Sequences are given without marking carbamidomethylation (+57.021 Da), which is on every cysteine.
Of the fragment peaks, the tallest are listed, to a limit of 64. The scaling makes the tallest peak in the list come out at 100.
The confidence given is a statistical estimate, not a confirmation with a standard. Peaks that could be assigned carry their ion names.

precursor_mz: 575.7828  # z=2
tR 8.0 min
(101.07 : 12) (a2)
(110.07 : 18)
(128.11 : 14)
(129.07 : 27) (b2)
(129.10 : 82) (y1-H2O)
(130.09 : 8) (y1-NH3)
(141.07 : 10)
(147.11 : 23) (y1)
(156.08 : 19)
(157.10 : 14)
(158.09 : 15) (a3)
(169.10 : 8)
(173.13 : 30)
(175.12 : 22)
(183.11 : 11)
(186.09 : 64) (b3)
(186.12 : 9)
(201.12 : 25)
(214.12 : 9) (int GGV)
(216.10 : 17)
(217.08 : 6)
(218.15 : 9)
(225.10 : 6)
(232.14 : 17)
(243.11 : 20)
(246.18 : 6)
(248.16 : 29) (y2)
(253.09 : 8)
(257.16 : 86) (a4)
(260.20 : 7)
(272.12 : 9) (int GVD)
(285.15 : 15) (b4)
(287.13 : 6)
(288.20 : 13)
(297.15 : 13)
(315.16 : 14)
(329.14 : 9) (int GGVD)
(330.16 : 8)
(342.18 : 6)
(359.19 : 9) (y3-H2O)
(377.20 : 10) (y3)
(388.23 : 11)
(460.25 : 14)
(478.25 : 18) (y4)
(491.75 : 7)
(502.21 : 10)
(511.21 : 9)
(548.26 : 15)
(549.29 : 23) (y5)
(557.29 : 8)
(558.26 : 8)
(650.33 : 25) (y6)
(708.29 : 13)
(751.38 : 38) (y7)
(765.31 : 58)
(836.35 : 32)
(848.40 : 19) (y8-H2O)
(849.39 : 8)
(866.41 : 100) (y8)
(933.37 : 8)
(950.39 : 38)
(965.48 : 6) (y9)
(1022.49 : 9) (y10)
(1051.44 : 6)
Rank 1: AGGVDTTATETK
Certainty: almost certain
PTMs: none | Formula: C46H79N13O21 | Share of listed intensity explained: 52% | Bonds covered: 10 of 11 | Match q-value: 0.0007 | Source protein: T-complex protein 1 subunit theta (CCT8, Q94K05) | Species: Arabidopsis thaliana | Cleavage: one end was not made by the enzyme | Order taken from the database: A1-G2

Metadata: organism=Arabidopsis thaliana. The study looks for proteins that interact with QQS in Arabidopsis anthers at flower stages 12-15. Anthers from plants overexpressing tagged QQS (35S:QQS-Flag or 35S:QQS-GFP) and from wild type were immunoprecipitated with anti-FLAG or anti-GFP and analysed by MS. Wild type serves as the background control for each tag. Recorded for this sample: material: anthers; time: flower stage 12-15; genotype: QQS overexpression (35S:QQS-Flag); extract: anti-FLAG immunoprecipitation. Peptides were produced with trypsin as the protease. The mass spectrometer used was LTQ, with HCD as the fragmentation method.